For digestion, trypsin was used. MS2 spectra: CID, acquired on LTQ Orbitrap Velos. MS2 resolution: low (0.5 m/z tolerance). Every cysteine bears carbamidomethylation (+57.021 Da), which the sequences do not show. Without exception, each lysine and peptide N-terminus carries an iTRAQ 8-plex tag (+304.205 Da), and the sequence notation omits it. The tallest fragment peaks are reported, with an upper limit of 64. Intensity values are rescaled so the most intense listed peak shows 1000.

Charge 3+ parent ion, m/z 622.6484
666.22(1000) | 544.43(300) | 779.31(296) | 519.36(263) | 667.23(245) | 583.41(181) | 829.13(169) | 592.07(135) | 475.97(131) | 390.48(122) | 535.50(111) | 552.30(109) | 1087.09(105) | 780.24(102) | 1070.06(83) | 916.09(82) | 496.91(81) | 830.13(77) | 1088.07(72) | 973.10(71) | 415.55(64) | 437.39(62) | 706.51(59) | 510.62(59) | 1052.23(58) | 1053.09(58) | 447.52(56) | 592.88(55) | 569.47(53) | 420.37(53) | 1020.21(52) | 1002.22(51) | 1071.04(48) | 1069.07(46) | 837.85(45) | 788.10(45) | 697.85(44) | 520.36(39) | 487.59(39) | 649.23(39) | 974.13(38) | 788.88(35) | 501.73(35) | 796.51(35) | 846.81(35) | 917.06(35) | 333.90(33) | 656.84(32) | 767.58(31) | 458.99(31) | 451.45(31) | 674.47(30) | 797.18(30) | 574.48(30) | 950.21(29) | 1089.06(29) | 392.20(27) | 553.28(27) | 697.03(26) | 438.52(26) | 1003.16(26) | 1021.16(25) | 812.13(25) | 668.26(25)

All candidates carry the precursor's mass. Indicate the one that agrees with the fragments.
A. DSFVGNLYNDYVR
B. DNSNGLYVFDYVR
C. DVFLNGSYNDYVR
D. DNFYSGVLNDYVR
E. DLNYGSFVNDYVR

C, sequence DVFLNGSYNDYVR.

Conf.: 99%
Matched peaks:
392.20 a1
475.97 b6 2+
519.36 b7 2+ or b2
544.43 y9 2+
552.30 y4
553.28 y4 isotope
666.22 y5 or b3
779.31 b4
780.24 b4 isotope
829.13 y6
830.13 y6 isotope
916.09 y7
917.06 y7 isotope